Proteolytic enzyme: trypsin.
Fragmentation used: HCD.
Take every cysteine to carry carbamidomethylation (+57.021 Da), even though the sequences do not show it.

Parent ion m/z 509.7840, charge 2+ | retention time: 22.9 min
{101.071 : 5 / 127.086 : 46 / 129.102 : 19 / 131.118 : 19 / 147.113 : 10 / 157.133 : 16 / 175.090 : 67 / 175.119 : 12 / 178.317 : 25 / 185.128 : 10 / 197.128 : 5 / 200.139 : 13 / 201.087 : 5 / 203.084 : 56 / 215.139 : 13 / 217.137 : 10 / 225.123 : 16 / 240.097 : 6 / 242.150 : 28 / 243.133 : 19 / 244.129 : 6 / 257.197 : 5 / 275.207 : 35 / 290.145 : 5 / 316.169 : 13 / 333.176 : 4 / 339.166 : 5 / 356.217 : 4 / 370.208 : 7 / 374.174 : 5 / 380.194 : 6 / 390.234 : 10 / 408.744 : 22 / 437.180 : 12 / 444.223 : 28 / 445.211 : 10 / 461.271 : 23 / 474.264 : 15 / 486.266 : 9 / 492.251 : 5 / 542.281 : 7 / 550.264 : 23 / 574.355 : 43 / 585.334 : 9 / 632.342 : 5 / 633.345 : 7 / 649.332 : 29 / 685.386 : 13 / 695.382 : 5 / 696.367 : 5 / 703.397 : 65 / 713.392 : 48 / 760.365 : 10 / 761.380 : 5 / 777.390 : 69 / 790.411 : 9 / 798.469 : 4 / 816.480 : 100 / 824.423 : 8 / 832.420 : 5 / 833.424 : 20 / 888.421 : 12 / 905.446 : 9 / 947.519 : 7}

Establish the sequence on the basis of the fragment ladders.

The precursor is at m/z 509.7840, its charge is 2+, and its neutral mass is 1017.553 Da.

The y series is read from the C-terminus and starts from water plus a proton (19.018):
y1 147.113: +128.095 = K
y2 275.207: +128.094 = K
y3 390.234: +115.027 = D
y4 461.271: +71.037 = A
y5 574.355: +113.084 = L/I
y6 703.397: +129.042 = E
y7 816.480: +113.083 = L/I
y8 947.519: +131.039 = M
Beyond the last y ion, up to the whole peptide (MH+): 71.04 = A

b ions in order from the N-terminus, measured from a proton (1.007):
b2 203.084: +202.077 = a gap that fits A + M, or D + S, or T + T (order open)
b3 316.169: +113.085 = L/I
b4 445.211: +129.042 = E

The matching sequence is AMLEIADKK, which has a calculated mass of 1017.553 Da. Caveat: nothing in these steps tells L from I.

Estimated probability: 0.99
Peak identities: y_1 (147.11) | y_2 (275.21) | y_3 (390.23) | y_4 (461.27) | y_5 (574.36) | y_6 (703.40) | y_7 (816.48) | y_7²⁺ (408.74) | y_8 (947.52) | y_8²⁺ (474.26) | b_2 (203.08) | b_3 (316.17) | b_4 (445.21) | y_1-H2O (129.10) | y_2-H2O (257.20) | y_6-H2O (685.39) | y_7-H2O (798.47) | a_2 (175.09) | int(IA-CO) (157.13) | int(IA) (185.13) | int(LE-CO) (215.14) | int(LE-H2O) (225.12) | int(LE) (243.13) | int(DK) (244.13) | int(LEI) (356.22) | int(MLE) (374.17)